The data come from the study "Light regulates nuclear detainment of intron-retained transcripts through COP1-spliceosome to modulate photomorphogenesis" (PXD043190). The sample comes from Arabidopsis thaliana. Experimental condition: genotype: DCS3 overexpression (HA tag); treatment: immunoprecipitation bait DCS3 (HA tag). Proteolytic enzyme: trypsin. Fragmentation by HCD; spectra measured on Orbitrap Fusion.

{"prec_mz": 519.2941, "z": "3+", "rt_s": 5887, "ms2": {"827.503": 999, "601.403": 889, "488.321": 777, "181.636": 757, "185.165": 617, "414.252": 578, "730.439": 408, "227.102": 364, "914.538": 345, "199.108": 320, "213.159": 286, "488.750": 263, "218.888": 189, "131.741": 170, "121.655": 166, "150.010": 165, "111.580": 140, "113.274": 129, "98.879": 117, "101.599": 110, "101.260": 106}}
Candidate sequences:
1. VLDSGGLSPELSILR [fairly confident, 90%]
Calculated mass: 1554.8617 Da
Mass error: -0.8 ppm
Order not shown by the fragments: V1-L2, D3-L7, S12-R15
Annotation:
185.165	a2
199.108	int(PE-28)
213.159	b2
227.102	int(PE)
414.252	y7^2
488.321	y4
601.403	y5
730.439	y6
827.503	y7
914.538	y8